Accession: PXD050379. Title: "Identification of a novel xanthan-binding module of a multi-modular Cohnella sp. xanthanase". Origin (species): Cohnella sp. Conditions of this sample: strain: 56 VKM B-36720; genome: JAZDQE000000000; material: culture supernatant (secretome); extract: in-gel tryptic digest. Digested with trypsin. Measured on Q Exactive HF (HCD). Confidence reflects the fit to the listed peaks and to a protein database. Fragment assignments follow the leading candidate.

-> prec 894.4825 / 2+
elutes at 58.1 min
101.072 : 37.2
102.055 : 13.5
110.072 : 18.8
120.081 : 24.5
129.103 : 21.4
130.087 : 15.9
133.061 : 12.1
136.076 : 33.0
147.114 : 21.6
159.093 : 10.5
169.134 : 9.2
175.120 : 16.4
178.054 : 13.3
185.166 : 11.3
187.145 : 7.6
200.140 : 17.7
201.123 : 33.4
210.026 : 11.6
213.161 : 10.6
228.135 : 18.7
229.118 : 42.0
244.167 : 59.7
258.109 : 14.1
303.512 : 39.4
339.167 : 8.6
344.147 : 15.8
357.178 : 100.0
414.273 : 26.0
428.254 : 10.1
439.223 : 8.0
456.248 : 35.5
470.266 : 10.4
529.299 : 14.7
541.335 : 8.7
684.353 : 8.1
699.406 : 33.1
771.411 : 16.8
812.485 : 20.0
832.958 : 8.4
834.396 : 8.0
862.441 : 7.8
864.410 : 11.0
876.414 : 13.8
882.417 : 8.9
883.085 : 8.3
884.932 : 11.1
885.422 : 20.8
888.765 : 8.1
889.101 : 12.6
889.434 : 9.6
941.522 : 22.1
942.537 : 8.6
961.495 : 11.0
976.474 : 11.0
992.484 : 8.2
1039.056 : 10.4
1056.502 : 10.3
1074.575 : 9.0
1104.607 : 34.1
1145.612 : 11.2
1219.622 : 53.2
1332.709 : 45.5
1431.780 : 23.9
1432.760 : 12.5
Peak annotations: no assignments
Ranked matches: no confident match
Neutral mass: 1786.950 Da